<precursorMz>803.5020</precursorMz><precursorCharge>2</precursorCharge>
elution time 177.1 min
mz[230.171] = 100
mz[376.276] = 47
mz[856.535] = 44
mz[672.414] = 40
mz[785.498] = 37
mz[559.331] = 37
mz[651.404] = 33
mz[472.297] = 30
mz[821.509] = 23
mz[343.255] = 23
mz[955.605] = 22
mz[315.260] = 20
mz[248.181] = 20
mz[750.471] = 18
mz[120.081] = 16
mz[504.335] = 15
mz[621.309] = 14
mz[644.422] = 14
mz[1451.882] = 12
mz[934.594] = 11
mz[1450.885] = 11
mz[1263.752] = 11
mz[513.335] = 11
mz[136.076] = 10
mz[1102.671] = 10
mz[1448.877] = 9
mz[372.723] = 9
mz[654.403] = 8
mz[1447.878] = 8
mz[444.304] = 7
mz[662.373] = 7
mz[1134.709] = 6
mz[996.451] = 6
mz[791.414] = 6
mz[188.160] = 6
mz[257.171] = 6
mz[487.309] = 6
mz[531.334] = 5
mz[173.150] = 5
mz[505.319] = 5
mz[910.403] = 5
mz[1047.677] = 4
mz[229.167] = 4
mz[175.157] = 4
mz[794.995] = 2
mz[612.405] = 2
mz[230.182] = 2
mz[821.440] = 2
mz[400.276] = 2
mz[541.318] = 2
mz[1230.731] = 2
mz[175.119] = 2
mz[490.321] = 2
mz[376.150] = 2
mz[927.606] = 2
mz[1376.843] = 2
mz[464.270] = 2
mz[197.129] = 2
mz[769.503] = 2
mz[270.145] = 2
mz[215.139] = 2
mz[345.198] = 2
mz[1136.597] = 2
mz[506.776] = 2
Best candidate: (+229.16)-IESLIAVFQK(+229.16)
Posterior probability: 99%
Elemental formula: C70[13C]8H130N14[15N]2O19
Intensity explained: 76%
Source protein: Protein S100-A11 (S100A11, P31949)
Species: Homo sapiens
Observed mass: 1604.989 Da
Specificity: one end was not made by the enzyme
Order not shown by the fragments: none
Fragment ions: 376.28: y1 | 504.34: y2 | 651.40: y3 | 750.47: y4 | 821.51: y5 | 934.59: y6 | 1047.68: y7 | 1134.71: y8 | 1263.75: y9 | 343.26: b1 | 472.30: b2 | 559.33: b3 | 672.41: b4 | 785.50: b5 | 856.54: b6 | 955.61: b7 | 1102.67: b8 | 1230.73: b9 | 487.31: y2-NH3 | 541.32: b3-H2O | 654.40: b4-H2O | 315.26: a1 | 444.30: a2 | 531.33: a3 | 644.42: a4 | 927.61: a7 | 795.00: prec-NH3²⁺ | 120.08: immonium F | 230.17: whole tag

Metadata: Derived from Homo sapiens. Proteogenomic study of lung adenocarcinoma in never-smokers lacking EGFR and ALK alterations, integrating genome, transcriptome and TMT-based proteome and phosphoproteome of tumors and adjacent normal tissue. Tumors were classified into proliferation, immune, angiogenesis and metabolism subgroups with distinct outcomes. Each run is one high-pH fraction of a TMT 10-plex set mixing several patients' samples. Experimental condition: material: lung tissue; clinical group: never-smoker lung adenocarcinoma without EGFR or ALK alteration; extract: tryptic peptides, high-pH reversed-phase fraction, global proteome; fraction: 9. Enzymatic digestion was performed using trypsin. The instrument was Q Exactive, and the fragmentation method was HCD.